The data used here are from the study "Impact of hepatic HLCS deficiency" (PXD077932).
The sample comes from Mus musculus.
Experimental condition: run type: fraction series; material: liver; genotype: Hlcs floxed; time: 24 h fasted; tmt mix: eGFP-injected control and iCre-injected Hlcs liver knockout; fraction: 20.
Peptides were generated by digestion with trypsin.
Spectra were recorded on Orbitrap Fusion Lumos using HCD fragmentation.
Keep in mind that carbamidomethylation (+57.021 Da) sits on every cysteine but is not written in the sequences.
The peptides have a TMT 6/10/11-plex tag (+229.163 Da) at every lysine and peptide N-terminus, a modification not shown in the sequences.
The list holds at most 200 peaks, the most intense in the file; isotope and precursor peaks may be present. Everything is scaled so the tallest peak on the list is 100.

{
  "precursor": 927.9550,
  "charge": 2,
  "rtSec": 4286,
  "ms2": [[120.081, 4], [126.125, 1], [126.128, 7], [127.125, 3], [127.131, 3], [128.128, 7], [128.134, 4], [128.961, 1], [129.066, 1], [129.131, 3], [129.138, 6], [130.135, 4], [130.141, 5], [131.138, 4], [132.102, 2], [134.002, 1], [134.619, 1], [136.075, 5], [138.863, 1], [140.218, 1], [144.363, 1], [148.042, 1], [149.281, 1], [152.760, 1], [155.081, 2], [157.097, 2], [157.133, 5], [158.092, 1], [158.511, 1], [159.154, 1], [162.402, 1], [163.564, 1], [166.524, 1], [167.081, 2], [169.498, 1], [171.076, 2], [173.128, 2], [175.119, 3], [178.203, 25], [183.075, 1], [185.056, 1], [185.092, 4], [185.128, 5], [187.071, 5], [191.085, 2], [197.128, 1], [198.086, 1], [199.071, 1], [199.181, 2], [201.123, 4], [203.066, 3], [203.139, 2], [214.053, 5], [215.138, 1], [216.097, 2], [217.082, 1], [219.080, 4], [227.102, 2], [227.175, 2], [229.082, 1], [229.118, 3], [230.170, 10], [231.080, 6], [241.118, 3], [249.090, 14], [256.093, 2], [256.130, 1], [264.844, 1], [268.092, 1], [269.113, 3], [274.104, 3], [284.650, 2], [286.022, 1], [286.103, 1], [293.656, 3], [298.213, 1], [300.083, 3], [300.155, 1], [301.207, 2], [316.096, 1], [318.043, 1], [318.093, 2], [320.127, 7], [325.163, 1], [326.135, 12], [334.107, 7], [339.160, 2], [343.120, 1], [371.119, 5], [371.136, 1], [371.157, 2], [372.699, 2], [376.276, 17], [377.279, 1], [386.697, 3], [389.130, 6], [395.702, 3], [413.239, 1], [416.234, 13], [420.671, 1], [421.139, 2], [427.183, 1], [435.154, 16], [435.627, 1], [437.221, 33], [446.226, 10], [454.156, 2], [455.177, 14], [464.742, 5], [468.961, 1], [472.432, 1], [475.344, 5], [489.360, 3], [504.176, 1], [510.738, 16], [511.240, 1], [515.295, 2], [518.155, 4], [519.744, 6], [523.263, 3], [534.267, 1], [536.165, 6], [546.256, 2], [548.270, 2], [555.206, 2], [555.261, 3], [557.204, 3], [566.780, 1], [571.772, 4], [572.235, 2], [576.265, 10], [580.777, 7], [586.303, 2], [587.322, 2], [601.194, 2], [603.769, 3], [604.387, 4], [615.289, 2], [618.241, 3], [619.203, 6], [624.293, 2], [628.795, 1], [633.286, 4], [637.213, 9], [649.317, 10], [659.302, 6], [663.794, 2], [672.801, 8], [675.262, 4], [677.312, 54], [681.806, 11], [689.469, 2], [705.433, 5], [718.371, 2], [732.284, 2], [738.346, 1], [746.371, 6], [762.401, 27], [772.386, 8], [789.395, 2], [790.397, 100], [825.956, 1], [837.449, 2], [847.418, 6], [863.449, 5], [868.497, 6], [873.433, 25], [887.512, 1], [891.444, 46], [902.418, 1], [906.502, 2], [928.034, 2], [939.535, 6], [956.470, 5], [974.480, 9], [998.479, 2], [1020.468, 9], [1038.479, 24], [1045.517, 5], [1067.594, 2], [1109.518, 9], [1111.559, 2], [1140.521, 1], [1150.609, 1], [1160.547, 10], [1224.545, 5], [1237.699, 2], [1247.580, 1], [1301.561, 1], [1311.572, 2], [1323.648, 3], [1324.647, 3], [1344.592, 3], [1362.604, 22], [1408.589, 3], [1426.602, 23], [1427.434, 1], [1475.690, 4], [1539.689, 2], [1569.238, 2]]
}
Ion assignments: tag reporter = 126.125; tag reporter = 126.128; tag reporter = 127.125; tag reporter = 127.131; tag reporter = 128.128; tag reporter = 128.134; tag reporter = 129.131; tag reporter = 129.138; tag reporter = 130.135; tag reporter = 130.141; tag reporter = 131.138; y1 = 132.102; y2-H2O = 185.128; y2 = 203.139; tag ion = 230.170; int ADS-H2O = 256.093; int ADS = 274.104; y3-H2O = 298.213; int DSD-H2O = 300.083; b1 = 301.207; int DSD = 318.093; int TM[Oxidation]A = 320.127; int M[Oxidation]AD = 334.107; int ADSD = 389.130; int DLLA = 413.239; b2 = 416.234; int M[Oxidation]ADS = 421.139; int TM[Oxidation]AD = 435.154; a3 = 548.270; b3 = 576.265; a4 = 649.317; b4-H2O = 659.302; b4 = 677.312; a5 = 762.401; b5-H2O = 772.386; b5 = 790.397; a6 = 863.449; b6-H2O = 873.433; b6 = 891.444; b7-CH4SO = 974.480; b7-H2O = 1020.468; b7 = 1038.479; b8-CH4SO = 1045.517; b8 = 1109.518; b9-CH4SO = 1160.547; b9 = 1224.545; b10-CH4SO = 1247.580; b10 = 1311.572; b11-CH4SO = 1362.604; b11-H2O = 1408.589; b11 = 1426.602; b12-CH4SO = 1475.690; b12 = 1539.689
Peptide matches:
#1 ADCTITM[Oxidation]ADSDLLAL: high, 99%
Chemical formula: C74[13C]4H132N17[15N]O29S2 | Matched intensity: 53% | Bonds covered: 14 of 14 | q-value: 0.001 | Protein: Sterol carrier protein 2 (Scp2, P32020) | Location: 493-507 | Cleavage: one end was not made by the enzyme